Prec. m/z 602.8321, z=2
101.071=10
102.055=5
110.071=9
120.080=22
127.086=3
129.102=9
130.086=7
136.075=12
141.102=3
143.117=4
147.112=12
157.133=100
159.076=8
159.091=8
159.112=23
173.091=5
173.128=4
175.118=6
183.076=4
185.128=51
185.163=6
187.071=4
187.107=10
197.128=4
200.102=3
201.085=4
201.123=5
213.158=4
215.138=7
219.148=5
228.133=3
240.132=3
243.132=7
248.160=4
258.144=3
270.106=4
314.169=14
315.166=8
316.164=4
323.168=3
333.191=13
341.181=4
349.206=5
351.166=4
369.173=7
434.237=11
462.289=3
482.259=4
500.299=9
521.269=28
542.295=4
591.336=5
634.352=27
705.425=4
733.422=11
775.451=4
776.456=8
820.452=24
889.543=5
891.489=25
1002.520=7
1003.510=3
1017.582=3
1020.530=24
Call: ALQ[Deamidated]ASVISTWK
Probability correct: 0.99
Lower-ranked matches: none
Formula: C55H89N13O17
Monoisotopic mass: 1203.6499 Da
Precursor mass error: -0.2 ppm
Explained intensity: 72%
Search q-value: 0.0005
From protein: Fructose-bisphosphate aldolase (fba, Q86A67)
Species: Dictyostelium discoideum
Neutral mass: 1203.650 Da
Residues whose order the peaks leave open: A1-L2
Assigned peaks: 129.102 y1-H2O; 130.086 y1-NH3; 147.112 y1; 157.133 a2; 159.076 internal-AS; 159.091 Imm-W; 159.112 internal-SV-CO; 173.091 internal-Q[Deamidated]A-CO; 173.128 internal-IS-CO; 185.128 b2; 185.163 internal-VI-CO; 187.107 internal-SV; 201.085 internal-Q[Deamidated]A; 201.123 internal-IS; 213.158 internal-VI; 215.138 internal-LQ[Deamidated]-CO; 240.132 internal-ASV-H2O; 243.132 internal-LQ[Deamidated]; 258.144 internal-ASV; 314.169 b3; 316.164 y2-NH3; 333.191 y2; 434.237 y3; 521.269 y4; 634.352 y5; 733.422 y6; 820.452 y7; 891.489 y8; 1002.520 y9-H2O; 1003.510 y9-NH3; 1020.530 y9

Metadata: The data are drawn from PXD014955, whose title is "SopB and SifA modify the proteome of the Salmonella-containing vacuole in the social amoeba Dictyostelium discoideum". The study covers Dictyostelium discoideum and Salmonella enterica subsp. enterica serovar Typhimurium str. 14028S. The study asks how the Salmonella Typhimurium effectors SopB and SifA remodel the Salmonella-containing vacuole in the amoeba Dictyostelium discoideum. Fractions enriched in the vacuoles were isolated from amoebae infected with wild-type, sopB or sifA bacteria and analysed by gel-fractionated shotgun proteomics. Recorded for this sample: fraction: gel slice 6. enzyme=trypsin. Mass spectrometer: Q Exactive. Fragmentation method: HCD.